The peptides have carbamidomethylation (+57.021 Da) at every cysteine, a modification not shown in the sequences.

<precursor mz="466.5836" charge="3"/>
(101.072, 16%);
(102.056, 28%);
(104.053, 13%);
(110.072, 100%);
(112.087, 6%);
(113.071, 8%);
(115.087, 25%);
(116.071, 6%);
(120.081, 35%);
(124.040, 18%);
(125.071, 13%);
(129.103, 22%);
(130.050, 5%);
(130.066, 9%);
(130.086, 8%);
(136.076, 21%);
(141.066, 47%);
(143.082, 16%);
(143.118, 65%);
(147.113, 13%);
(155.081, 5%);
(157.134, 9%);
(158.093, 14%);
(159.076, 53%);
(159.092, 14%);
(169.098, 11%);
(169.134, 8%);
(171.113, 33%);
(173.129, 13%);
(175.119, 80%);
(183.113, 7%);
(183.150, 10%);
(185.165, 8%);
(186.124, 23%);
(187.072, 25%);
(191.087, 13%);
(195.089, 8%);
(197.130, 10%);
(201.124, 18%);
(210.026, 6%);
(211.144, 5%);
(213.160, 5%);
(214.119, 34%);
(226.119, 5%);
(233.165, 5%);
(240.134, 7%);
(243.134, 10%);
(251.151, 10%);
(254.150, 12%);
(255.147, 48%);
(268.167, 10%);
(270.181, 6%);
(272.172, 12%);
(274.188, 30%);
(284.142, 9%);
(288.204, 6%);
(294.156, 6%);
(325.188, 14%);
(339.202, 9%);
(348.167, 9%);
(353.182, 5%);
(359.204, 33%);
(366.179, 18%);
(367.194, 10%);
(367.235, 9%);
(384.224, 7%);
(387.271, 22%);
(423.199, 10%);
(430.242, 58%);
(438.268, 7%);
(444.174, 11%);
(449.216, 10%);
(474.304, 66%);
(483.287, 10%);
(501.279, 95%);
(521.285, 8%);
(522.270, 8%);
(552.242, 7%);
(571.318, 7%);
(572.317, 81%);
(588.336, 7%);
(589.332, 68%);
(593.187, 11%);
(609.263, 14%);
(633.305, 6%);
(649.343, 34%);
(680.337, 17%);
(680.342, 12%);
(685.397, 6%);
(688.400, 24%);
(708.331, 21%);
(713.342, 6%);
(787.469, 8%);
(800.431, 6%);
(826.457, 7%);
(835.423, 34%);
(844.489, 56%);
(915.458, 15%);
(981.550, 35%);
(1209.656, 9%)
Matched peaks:
y(1) +R: 175.119
y(2) +P: 272.172
y(3) +S: 359.204
y(4) +A: 430.242
y(5) +A: 501.279
y(6) +A: 572.317
y(7) +I: 685.397
y(8) +D: 800.431
y(9) +D: 915.458
b(2) +GL: 171.113
b(3) +V: 270.181
b(4) +N: 384.224
b(7) +VDD: 713.342
y(1)-NH3: 158.093
y(2)-NH3: 255.147
b(4)-NH3: 367.194
a(2): 143.118
int AAA: 214.119
int NVDD: 444.174
imm(R-NH3): 112.087
First choice: GLVNVDDIAAASPR
Conf.: 0.99
Modified residues: none
Monoisotopic mass: 1396.7310 Da
Matched intensity: 32%
Backbone bonds with an ion: 12 of 13
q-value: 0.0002
Source protein: Malyl-CoA lyase (mcl1, A0ABY3Z085)
Residues whose order the peaks leave open: G1-L2

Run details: Sampled organism(s): Streptomyces rimosus subsp. rimosus. Sample details: material: cells. For digestion, trypsin was used. Tandem mass spectra were obtained on Q Exactive HF. The software merged each recognised isotope cluster into one peak at charge 1.